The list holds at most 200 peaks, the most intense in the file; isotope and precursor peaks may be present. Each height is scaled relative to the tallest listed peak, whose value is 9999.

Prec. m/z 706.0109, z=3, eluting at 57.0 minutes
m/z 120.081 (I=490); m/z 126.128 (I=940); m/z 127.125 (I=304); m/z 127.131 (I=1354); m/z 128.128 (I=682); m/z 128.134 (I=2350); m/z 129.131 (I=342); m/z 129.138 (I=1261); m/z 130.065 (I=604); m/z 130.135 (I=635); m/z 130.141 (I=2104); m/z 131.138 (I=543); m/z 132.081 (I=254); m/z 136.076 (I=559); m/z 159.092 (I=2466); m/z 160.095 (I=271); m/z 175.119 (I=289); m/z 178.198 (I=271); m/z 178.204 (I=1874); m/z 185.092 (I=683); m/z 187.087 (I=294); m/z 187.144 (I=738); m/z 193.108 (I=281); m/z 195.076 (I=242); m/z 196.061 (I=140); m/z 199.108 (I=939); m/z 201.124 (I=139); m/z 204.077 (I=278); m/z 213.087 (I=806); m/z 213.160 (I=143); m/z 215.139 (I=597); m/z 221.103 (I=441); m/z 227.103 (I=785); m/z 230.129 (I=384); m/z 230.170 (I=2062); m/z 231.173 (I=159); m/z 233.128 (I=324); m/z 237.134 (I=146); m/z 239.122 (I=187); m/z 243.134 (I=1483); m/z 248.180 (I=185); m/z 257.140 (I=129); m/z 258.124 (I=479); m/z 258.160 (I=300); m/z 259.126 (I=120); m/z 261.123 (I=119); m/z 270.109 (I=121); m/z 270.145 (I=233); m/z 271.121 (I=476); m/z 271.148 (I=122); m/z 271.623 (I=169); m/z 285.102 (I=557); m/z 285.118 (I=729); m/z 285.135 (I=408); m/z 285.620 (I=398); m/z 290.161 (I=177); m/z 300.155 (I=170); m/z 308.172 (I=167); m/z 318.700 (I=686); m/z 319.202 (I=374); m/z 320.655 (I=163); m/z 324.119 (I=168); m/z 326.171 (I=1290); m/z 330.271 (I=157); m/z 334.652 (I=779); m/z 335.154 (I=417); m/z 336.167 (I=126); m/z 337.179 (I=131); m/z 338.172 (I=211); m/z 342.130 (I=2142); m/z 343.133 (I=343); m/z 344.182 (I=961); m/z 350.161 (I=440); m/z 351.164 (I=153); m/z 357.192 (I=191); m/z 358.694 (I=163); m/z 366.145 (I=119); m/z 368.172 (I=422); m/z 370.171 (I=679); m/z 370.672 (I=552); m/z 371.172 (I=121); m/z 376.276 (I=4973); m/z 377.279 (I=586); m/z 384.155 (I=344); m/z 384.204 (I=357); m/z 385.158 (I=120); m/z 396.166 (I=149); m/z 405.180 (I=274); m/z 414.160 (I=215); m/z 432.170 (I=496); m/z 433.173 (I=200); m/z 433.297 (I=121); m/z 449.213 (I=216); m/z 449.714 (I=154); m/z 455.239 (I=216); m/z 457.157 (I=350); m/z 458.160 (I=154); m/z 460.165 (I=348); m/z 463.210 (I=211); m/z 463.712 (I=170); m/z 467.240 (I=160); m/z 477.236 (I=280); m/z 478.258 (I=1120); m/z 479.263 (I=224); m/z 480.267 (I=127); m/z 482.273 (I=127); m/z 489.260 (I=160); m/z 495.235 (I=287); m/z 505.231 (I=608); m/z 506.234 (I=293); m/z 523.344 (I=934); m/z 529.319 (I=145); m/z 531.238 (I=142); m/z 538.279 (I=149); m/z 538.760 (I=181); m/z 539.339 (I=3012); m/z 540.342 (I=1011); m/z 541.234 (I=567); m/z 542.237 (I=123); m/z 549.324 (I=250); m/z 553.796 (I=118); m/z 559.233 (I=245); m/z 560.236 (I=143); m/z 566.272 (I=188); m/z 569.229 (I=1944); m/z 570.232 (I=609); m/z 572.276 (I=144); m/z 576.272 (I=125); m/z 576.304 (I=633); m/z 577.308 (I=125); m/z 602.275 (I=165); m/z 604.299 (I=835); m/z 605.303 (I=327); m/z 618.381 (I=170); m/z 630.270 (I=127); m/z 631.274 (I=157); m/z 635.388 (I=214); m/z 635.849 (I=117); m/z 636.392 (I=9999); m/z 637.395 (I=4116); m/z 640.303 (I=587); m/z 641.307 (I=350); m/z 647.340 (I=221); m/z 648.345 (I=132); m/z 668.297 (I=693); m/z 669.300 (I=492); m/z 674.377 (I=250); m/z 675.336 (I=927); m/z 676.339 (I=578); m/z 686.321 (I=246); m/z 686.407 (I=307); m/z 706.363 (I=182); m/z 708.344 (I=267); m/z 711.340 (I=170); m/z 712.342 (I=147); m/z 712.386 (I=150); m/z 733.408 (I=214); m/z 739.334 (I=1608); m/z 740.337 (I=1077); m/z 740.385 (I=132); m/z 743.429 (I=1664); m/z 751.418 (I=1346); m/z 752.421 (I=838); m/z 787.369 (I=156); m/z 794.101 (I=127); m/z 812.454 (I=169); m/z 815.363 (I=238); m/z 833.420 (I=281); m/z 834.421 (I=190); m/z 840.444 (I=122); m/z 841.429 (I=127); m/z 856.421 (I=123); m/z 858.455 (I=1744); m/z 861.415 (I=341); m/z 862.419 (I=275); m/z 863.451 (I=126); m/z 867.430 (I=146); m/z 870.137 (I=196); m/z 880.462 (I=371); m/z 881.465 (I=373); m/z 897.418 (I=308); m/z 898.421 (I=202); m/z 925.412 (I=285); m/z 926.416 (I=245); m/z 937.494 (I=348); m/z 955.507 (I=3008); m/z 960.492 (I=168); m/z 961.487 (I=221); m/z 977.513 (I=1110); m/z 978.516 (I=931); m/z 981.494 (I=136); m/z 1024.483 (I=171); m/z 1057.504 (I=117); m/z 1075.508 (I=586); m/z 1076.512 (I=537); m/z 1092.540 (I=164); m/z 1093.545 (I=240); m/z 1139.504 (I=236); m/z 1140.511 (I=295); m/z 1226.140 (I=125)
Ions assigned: [(376.28, "y1"), (539.34, "y2"), (636.39, "y3"), (318.70, "y3(2+)"), (751.42, "y4"), (880.46, "y5"), (977.51, "y6"), (489.26, "y6(2+)"), (1092.54, "y7"), (285.10, "b2"), (432.17, "b3"), (569.23, "b4"), (285.12, "b4(2+)"), (668.30, "b5"), (334.65, "b5(2+)"), (739.33, "b6"), (370.17, "b6(2+)"), (925.41, "b7"), (463.21, "b7(2+)"), (1024.48, "b8"), (1139.50, "b9"), (618.38, "y3-H2O"), (733.41, "y4-H2O"), (960.49, "y6-NH3"), (1075.51, "y7-NH3"), (221.10, "b2-CH4SO"), (368.17, "b3-CH4SO"), (414.16, "b3-H2O"), (505.23, "b4-CH4SO"), (604.30, "b5-CH4SO"), (675.34, "b6-CH4SO"), (861.42, "b7-CH4SO"), (541.23, "a4"), (640.30, "a5"), (711.34, "a6"), (897.42, "a7"), (185.09, "DP-CO internal"), (199.11, "PE-CO internal"), (213.09, "DP internal"), (227.10, "PE internal"), (230.13, "AW-CO internal"), (233.13, "PY-CO internal"), (237.13, "HV internal"), (257.14, "FH-CO internal"), (258.12, "AW internal"), (261.12, "PY internal"), (285.14, "FH internal"), (308.17, "HVA internal"), (324.12, "DPE-H2O internal"), (342.13, "DPE internal"), (357.19, "VAW internal"), (384.20, "FHV internal"), (455.24, "FHVA internal"), (457.16, "DPED internal"), (531.24, "M[Oxidation]FHV internal"), (120.08, "Imm-F"), (136.08, "Imm-Y"), (159.09, "Imm-W"), (230.17, "tag ion"), (126.13, "reporter"), (127.13, "reporter"), (127.13, "reporter"), (128.13, "reporter"), (128.13, "reporter"), (129.13, "reporter"), (129.14, "reporter"), (130.14, "reporter"), (130.14, "reporter"), (131.14, "reporter"), (160.10, "Imm-W isotope"), (231.17, "tag ion isotope"), (259.13, "AW internal isotope"), (285.62, "b4(2+) isotope"), (319.20, "y3(2+) isotope"), (335.15, "b5(2+) isotope"), (343.13, "DPE internal isotope"), (370.67, "b6(2+) isotope"), (371.17, "b6(2+) 2nd isotope"), (377.28, "y1 isotope"), (433.17, "b3 isotope"), (458.16, "DPED internal isotope"), (463.71, "b7(2+) isotope"), (506.23, "b4-CH4SO isotope"), (540.34, "y2 isotope"), (542.24, "a4 isotope"), (570.23, "b4 isotope"), (605.30, "b5-CH4SO isotope"), (637.40, "y3 isotope"), (641.31, "a5 isotope"), (669.30, "b5 isotope"), (676.34, "b6-CH4SO isotope"), (712.34, "a6 isotope"), (740.34, "b6 isotope"), (752.42, "y4 isotope"), (862.42, "b7-CH4SO isotope"), (881.47, "y5 isotope"), (898.42, "a7 isotope"), (926.42, "b7 isotope"), (978.52, "y6 isotope"), (1076.51, "y7-NH3 isotope"), (1140.51, "b9 isotope")]
Plausible peptides:
  HM[Oxidation]FHVAWVDPEDPYK[TMT6plex] | 0.95
Formula: C96[13C]4H139N22[15N]O26S
Calculated mass: 2115.0087 Da
Error: +1.0 ppm
Bond coverage: 13 of 14
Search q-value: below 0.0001
From protein: Acetyl-CoA carboxylase 1 (Acaca, Q5SWU9)
Protein's organism: Mus musculus
Precursor neutral mass: 2115.011 Da
Order not shown by the fragments: H1-M2

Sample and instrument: Sample species: Mus musculus. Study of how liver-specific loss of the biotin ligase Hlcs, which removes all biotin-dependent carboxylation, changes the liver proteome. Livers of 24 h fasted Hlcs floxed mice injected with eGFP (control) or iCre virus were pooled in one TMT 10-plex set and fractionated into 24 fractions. Experimental condition: run type: fraction series; material: liver; genotype: Hlcs floxed; time: 24 h fasted; tmt mix: eGFP-injected control and iCre-injected Hlcs liver knockout; fraction: 17. Proteolysis was carried out with trypsin. Setup: Orbitrap Fusion Lumos, HCD.